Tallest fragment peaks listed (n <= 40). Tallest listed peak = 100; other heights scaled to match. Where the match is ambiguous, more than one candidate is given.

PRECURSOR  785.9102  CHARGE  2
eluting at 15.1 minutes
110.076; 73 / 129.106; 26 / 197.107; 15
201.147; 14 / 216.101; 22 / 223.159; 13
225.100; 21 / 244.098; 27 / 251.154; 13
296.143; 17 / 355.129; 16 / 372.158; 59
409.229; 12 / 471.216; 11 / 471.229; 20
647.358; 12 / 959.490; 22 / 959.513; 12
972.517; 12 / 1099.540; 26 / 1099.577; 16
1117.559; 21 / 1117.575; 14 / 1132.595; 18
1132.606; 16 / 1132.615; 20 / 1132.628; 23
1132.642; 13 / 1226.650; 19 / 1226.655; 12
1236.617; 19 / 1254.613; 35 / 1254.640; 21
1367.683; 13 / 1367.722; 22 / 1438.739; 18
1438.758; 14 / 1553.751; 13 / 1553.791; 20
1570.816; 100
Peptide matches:
  NEQVKNFVASHIAN 0.99
Modifications: none
Chemical formula: C68H107N21O22
Precursor error: +10.1 ppm
Matched intensity: 33%
Backbone bonds with an ion: 8 of 13
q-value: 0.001
From protein: Apolipoprotein B-100 (APOB, P04114)
Observed mass: 1569.806 Da
Order not shown by the fragments: N1-E2, K5-V8, A9-S10
Marked peaks: 216.101 [a2], 244.098 [b2], 355.129 [b3-NH3], 372.158 [b3], 471.216 [b4], 959.490 [b8], 1099.540 [b10-H2O], 1117.559 [b10], 1236.617 [b11-H2O], 1254.613 [b11], 1367.722 [b12], 1438.739 [b13]

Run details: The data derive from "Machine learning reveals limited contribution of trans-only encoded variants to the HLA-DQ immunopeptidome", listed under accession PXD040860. Sample source (organism): Homo sapiens. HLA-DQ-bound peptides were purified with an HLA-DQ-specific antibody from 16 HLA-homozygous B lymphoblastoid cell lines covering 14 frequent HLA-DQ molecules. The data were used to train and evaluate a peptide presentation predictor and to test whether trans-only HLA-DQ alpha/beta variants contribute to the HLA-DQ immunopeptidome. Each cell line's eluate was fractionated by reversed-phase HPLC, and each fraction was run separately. The sample: run type: fraction series; strain: IHW09100; material: HLA-homozygous B lymphoblastoid cells; medium: RPMI with 15% fetal bovine serum and sodium pyruvate; extract: HLA-DQ-bound peptides (SPVL3 antibody affinity eluate); fraction: RP-HPLC fraction 20. The peptides were analyzed without enzymatic digestion. Measurements were performed with TripleTOF 5600 as the instrument.